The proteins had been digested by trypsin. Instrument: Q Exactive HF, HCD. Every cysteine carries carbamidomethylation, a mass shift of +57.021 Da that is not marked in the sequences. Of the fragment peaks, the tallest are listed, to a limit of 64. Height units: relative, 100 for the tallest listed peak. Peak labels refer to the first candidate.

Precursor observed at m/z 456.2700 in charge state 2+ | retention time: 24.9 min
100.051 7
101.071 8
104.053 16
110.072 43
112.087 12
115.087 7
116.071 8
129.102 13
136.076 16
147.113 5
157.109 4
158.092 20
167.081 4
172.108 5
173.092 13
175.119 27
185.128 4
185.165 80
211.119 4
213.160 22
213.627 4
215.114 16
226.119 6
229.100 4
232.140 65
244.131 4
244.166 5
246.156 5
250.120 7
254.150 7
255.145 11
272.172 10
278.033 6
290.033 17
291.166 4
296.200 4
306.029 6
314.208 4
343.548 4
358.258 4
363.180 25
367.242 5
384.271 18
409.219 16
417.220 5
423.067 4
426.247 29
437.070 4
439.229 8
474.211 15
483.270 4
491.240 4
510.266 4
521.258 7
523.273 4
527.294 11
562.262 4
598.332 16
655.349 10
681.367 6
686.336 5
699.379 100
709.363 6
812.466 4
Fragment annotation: 699.379 (y7), 185.165 (a2), 426.247 (y4), 175.119 (y1), 213.160 (b2), 158.092 (y1-NH3), 409.219 (y4-NH3), 598.332 (y6), 173.092 (internal TA), 112.087 (immonium R-NH3), 527.294 (y5), 255.145 (y2-NH3), 272.172 (y2), 681.367 (y7-H2O), 157.109 (y1-H2O), 812.466 (y8), 213.627 (y4 2+), 510.266 (y5-NH3), 314.208 (b3), 296.200 (b3-H2O)
Leading candidate: VITATPGPR [high]
Mods: none | Elemental formula: C40H70N12O12 | Theoretical neutral mass: 910.5236 Da | Precursor error: +2.0 ppm | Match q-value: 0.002 | Neutral mass: 910.525 Da